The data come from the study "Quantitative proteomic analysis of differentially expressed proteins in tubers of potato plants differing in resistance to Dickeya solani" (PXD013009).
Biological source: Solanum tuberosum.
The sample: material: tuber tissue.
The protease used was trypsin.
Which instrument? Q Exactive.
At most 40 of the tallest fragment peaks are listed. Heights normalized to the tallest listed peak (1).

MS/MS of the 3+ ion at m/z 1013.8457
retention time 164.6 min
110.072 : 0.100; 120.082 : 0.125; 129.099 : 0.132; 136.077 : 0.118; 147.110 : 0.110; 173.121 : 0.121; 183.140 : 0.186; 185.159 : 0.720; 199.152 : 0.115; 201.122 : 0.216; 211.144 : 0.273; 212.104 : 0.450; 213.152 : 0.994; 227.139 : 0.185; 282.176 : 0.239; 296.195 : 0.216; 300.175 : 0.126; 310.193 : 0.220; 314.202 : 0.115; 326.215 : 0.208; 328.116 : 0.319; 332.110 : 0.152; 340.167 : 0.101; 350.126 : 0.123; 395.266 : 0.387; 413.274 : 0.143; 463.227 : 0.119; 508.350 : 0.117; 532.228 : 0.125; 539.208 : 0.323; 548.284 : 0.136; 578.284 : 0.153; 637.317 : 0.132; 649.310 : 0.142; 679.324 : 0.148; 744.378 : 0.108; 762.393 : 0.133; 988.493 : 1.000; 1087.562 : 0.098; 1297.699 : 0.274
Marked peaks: 147.110 = y1 +K, 578.284 = y4 +HMY, 649.310 = y5 +A, 988.493 = y8 +PEI, 1087.562 = y9 +V, 1297.699 = y11 +PL, 413.274 = b4, 762.393 = b7 +IC[Methylthio]S, 395.266 = b4-H2O, 508.350 = b5-H2O, 744.378 = b7-H2O, 328.116 = int(PDD), 539.208 = int(PNPDD), 548.284 = int(PEIAH), 637.317 = int(PDDPLV), 679.324 = int(PEIAHM), 110.072 = Imm-H, 136.077 = Imm-Y
Best candidate: VLLSIC[Methylthio]SLLTDPNPDDPLVPEIAHMYK [highly likely, 90%]
Modifications: methylthio (MMTS) blocking on C6; Monoisotopic mass: 3038.5167 Da; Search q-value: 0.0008; Precursor neutral mass: 3038.515 Da; Order not fixed by the main ion series: V1-S4, I5-S7, L8-D16, P17-L18, P20-I22, H24-Y26